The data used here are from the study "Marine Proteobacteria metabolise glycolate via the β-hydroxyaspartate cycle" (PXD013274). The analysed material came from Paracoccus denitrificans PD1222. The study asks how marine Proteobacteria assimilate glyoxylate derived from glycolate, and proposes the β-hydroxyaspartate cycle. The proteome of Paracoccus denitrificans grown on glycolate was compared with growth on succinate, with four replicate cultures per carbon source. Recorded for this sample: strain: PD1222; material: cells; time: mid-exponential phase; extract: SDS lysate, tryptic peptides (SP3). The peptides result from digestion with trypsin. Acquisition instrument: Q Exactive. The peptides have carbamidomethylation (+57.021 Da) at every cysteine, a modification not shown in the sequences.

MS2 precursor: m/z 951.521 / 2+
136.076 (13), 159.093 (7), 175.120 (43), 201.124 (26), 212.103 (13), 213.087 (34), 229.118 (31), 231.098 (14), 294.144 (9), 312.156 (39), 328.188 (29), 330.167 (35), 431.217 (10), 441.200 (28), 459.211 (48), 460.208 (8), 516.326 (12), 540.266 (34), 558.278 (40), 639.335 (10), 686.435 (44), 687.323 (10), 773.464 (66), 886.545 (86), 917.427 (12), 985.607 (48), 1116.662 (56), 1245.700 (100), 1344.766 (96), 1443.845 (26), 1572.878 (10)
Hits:
- ETVEVVEMVLSGLVNKR (99%)
Formula: C82H144N22O27S; Calculated mass: 1901.0292 Da; Bond coverage: 12 of 16; Measured neutral mass: 1901.027 Da; Stretches of unproven order: E1-T2, G12-L13, V14-K16
Interpreted peaks:
- y1 +R, 175.120
- y4 +VNK, 516.326
- y6 +GL, 686.435
- y7 +S, 773.464
- y8 +L, 886.545
- y9 +V, 985.607
- y10 +M, 1116.662
- y11 +E, 1245.700
- y12 +V, 1344.766
- y13 +V, 1443.845
- y14 +E, 1572.878
- b2 +ET, 231.098
- b3 +V, 330.167
- b4 +E, 459.211
- b5 +V, 558.278
- b8 +VEM, 917.427
- b2-H2O, 213.087
- b3-H2O, 312.156
- b4-H2O, 441.200
- b5-H2O, 540.266
- b6-H2O, 639.335
- a4, 431.217
- TV internal, 201.124
- VE internal, 229.118
- VEV internal, 328.188